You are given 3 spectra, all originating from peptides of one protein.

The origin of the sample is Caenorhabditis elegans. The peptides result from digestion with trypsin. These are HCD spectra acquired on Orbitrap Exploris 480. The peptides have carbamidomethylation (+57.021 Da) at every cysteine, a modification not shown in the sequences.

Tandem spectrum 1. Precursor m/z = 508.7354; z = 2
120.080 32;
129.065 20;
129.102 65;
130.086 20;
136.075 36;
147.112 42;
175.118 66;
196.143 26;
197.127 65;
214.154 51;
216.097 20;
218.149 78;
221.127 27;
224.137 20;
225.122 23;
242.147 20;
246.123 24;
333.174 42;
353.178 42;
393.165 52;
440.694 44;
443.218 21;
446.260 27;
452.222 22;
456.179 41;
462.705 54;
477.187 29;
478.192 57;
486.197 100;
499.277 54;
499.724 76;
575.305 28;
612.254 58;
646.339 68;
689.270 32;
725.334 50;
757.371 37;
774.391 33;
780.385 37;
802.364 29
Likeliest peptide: QYLCNYR
Probability correct: 0.98
Also possible: none close
Fragment ions:
120.080 32 (?);
129.065 20 (?);
129.102 65 (?);
130.086 20 (?);
136.075 36 (Y immonium);
147.112 42 (?);
175.118 66 (y1);
196.143 26 (?);
197.127 65 (?);
214.154 51 (?);
216.097 20 (?);
218.149 78 (?);
221.127 27 (?);
224.137 20 (?);
225.122 23 (?);
242.147 20 (?);
246.123 24 (?);
333.174 42 (?);
353.178 42 (?);
393.165 52 (?);
440.694 44 (?);
443.218 21 (?);
446.260 27 (?);
452.222 22 (y3);
456.179 41 (?);
462.705 54 (?);
477.187 29 (?);
478.192 57 (?);
486.197 100 (?);
499.277 54 (?);
499.724 76 (parent-H2O++);
575.305 28 (?);
612.254 58 (y4);
646.339 68 (?);
689.270 32 (?);
725.334 50 (y5);
757.371 37 (?);
774.391 33 (?);
780.385 37 (?);
802.364 29 (?)

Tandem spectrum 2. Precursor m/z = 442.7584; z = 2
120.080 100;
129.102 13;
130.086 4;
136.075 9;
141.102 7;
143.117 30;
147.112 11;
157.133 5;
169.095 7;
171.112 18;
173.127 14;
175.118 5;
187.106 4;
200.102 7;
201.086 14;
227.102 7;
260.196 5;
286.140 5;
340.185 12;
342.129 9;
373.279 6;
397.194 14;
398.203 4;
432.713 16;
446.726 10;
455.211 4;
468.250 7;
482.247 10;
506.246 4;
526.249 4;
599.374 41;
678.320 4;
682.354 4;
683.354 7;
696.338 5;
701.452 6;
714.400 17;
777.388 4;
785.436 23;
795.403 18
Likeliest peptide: VADPEILK
Probability correct: 0.99
Also possible: none close
Fragment ions:
120.080 100 (?);
129.102 13 (y1-H2O);
130.086 4 (y1-NH3);
136.075 9 (?);
141.102 7 (?);
143.117 30 (a2);
147.112 11 (y1);
157.133 5 (?);
169.095 7 (?);
171.112 18 (b2);
173.127 14 (?);
175.118 5 (?);
187.106 4 (?);
200.102 7 (?);
201.086 14 (?);
227.102 7 (?);
260.196 5 (y2);
286.140 5 (b3);
340.185 12 (int. PEI);
342.129 9 (int. DPE);
373.279 6 (y3);
397.194 14 (?);
398.203 4 (?);
432.713 16 (?);
446.726 10 (?);
455.211 4 (int. DPEI);
468.250 7 (?);
482.247 10 (?);
506.246 4 (?);
526.249 4 (?);
599.374 41 (y5);
678.320 4 (?);
682.354 4 (?);
683.354 7 (?);
696.338 5 (?);
701.452 6 (?);
714.400 17 (y6);
777.388 4 (?);
785.436 23 (y7);
795.403 18 (?)

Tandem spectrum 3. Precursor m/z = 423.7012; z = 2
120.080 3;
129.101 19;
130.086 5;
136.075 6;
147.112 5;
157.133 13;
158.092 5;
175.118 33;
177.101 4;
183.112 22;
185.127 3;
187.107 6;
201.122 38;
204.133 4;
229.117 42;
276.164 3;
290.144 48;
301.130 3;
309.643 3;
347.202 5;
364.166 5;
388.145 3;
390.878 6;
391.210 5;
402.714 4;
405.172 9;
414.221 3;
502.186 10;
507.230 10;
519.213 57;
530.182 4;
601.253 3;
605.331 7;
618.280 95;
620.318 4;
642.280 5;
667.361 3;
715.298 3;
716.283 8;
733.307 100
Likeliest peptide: LDVNDDR
Probability correct: 0.99
Also possible: none close
Fragment ions:
120.080 3 (?);
129.101 19 (?);
130.086 5 (?);
136.075 6 (?);
147.112 5 (?);
157.133 13 (?);
158.092 5 (y1-NH3);
175.118 33 (y1);
177.101 4 (?);
183.112 22 (?);
185.127 3 (?);
187.107 6 (?);
201.122 38 (a2);
204.133 4 (?);
229.117 42 (b2);
276.164 3 (?);
290.144 48 (y2);
301.130 3 (y5-NH3++);
309.643 3 (y5++);
347.202 5 (?);
364.166 5 (?);
388.145 3 (y3-NH3);
390.878 6 (?);
391.210 5 (?);
402.714 4 (?);
405.172 9 (y3);
414.221 3 (?);
502.186 10 (y4-NH3);
507.230 10 (?);
519.213 57 (y4);
530.182 4 (?);
601.253 3 (y5-NH3);
605.331 7 (?);
618.280 95 (y5);
620.318 4 (?);
642.280 5 (?);
667.361 3 (?);
715.298 3 (y6-H2O);
716.283 8 (y6-NH3);
733.307 100 (y6)

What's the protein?
CCR4-NOT transcription complex subunit 4 (ntl-4, W6RTE4).

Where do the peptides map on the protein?
QYLCNYR (97-103), VADPEILK (119-126), LDVNDDR (382-388).

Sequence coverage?
22 of 798 residues; coverage 3%.